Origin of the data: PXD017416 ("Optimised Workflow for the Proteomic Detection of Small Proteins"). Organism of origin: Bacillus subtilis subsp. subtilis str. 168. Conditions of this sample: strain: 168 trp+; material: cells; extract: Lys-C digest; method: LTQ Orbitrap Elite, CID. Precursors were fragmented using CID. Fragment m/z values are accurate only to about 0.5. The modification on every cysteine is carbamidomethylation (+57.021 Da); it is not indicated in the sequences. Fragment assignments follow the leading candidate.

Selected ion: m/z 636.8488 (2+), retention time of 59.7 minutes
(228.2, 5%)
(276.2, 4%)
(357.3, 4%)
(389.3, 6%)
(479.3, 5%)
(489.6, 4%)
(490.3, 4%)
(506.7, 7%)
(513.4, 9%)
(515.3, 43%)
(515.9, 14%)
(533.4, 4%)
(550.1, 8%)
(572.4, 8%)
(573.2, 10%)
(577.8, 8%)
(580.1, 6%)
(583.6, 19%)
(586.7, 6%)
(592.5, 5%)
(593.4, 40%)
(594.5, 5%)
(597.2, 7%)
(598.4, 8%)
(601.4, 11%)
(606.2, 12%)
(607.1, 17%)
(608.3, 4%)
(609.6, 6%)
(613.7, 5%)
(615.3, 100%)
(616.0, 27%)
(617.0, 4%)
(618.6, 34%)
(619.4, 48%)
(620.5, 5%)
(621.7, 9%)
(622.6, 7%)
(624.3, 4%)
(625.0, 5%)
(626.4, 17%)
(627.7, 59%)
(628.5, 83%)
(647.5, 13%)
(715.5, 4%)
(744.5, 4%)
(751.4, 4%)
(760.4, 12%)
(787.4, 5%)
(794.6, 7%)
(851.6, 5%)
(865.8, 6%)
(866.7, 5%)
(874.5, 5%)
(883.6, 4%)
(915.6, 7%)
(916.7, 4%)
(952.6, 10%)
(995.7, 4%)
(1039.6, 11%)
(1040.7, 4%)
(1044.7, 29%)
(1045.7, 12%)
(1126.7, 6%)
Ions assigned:
479.3: y5
647.5: y7
760.4: y8
515.3: y10 2+
580.1: y11 2+
357.3: b3
513.4: b4
626.4: b5
794.6: b7
851.6: b8
952.6: b9
1039.6: b10
1126.7: b11
598.4: a5
627.7: parent-H2O 2+
1040.7: b10 M+1
Interpretation: [+43.0058]-AELRLPAGTSSK - likely
Neutral mass: 1271.683 Da